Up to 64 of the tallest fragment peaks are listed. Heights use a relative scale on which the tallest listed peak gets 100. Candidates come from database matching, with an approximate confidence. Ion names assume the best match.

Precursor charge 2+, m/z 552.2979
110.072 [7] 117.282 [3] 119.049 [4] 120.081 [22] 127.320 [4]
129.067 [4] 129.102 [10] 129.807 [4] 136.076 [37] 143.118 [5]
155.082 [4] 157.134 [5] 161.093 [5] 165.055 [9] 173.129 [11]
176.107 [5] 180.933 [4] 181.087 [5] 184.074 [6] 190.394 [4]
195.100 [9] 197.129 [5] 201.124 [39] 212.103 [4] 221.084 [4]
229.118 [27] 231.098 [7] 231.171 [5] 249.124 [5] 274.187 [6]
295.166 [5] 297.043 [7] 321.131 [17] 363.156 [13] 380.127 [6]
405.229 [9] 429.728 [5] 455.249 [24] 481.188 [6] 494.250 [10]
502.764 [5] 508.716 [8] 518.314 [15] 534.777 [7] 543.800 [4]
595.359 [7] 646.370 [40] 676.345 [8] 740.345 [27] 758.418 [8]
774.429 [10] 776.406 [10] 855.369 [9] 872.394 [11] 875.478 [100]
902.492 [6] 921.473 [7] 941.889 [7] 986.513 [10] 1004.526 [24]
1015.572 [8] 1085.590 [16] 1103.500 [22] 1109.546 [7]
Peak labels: 274.187 [y2 +RV] | 405.229 [y3 +M] | 518.314 [y4 +L] | 646.370 [y5 +Q] | 774.429 [y6 +Q] | 875.478 [y7 +T] | 1004.526 [y8 +E] | 502.764 [y8++] | 229.118 [b2 +VE] | 986.513 [b8] | 429.728 [y7-NH3++] | 494.250 [y8-NH3++] | 201.124 [a2] | 231.098 [internal-ET]
Peptide: VETQQLMRV (confidence 99%)
Modifications: none
Elemental formula: C46H82N14O15S
Explained intensity: 41%
Bond coverage: 8 of 8
Protein match: EH domain-containing protein 2 (EHD2, Q9NZN4)
Position in protein: 224-232
Taxon: Homo sapiens
Precursor neutral mass: 1102.581 Da

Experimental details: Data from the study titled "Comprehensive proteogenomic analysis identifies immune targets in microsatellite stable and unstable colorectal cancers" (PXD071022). The sample was prepared from Homo sapiens. Conditions of this sample: material: primary tumor tissue (large intestine); clinical group: mucinous adenocarcinoma; extract: HLA class I peptides (W6/32 immunoprecipitation). The peptides under study were measured in the absence of a protease digestion step. The instrument was Orbitrap Ascend.